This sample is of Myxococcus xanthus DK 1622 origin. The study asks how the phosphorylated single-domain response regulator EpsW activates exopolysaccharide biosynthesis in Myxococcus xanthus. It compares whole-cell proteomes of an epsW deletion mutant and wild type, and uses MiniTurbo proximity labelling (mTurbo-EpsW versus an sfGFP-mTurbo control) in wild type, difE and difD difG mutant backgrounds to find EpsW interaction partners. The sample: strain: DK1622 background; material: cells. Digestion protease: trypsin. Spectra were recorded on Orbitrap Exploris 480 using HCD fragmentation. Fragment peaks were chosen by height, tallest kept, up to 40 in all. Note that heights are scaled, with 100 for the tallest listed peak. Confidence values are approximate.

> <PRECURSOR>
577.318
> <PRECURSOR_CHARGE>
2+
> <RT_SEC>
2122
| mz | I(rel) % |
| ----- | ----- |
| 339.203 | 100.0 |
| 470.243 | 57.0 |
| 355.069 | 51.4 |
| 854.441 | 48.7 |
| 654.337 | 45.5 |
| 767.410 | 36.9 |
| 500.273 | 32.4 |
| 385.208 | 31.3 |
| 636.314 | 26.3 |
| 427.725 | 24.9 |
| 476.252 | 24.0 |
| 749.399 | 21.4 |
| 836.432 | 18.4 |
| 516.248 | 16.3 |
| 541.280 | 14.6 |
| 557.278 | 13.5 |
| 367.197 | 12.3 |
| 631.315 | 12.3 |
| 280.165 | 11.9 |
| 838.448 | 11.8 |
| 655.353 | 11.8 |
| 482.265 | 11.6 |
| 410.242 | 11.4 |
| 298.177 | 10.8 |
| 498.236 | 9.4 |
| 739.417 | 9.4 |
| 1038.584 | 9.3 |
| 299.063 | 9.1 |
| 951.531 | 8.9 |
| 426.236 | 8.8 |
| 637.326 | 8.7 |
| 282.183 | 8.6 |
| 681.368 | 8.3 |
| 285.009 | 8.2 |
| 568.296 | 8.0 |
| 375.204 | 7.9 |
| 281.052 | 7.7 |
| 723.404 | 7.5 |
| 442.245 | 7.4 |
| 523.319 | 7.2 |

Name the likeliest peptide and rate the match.
AIPIQMPSLSP
Estimated confidence: high, 99%
Close rivals: nothing close

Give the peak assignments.
500.273 → y(5)
631.315 → y(6)
282.183 → b(3)
523.319 → b(5)
838.448 → b(8)
951.531 → b(9)
1038.584 → b(10)
298.177 → y(3)-H2O
385.208 → y(4)-H2O
482.265 → y(5)-H2O
854.441 → y(8)-H2O
637.326 → b(6)-NH3
339.203 → internal PIQ
470.243 → internal PIQM

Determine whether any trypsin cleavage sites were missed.
Missed sites: 0.

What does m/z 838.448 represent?
For m/z 838.448, the assignment is b(8): the first 8 residues (AIPIQMPS), charge 1+.

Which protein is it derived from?
Acetyltransferase component of pyruvate dehydrogenase complex (pdhC, Q1D8Y6), residues 2 to 12.